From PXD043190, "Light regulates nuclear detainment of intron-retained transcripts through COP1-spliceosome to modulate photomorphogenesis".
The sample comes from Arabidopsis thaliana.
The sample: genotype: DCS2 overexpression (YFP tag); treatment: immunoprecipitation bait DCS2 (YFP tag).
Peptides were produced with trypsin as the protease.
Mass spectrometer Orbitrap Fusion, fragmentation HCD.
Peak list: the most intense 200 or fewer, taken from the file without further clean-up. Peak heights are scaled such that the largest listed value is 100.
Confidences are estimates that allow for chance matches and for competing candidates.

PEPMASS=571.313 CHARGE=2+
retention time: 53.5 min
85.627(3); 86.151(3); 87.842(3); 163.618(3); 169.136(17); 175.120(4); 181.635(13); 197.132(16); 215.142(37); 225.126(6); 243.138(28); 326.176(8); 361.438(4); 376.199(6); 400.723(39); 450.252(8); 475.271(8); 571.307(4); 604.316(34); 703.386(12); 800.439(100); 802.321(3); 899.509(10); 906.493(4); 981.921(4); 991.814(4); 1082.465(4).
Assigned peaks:
mz,ion
175.12,y1
376.20,y4
475.27,y5
604.32,y6
703.39,y7
800.44,y8
400.72,y8++
899.51,y9
243.14,b2
225.13,b2-H2O
215.14,a2
169.14,int(VP-CO)
197.13,int(VP)
326.18,int(PVE)
Possible identities:
1. EIVPVEVSGGR [0.99]
PTMs: none
Elemental formula: C49H84N14O17
Calculated monoisotopic mass: 1140.6139 Da
Backbone bonds with an ion: 7 of 10
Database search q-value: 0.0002
Cleavage: one end was not made by the enzyme
Order not fixed by the main ion series: E1-I2, S8-G10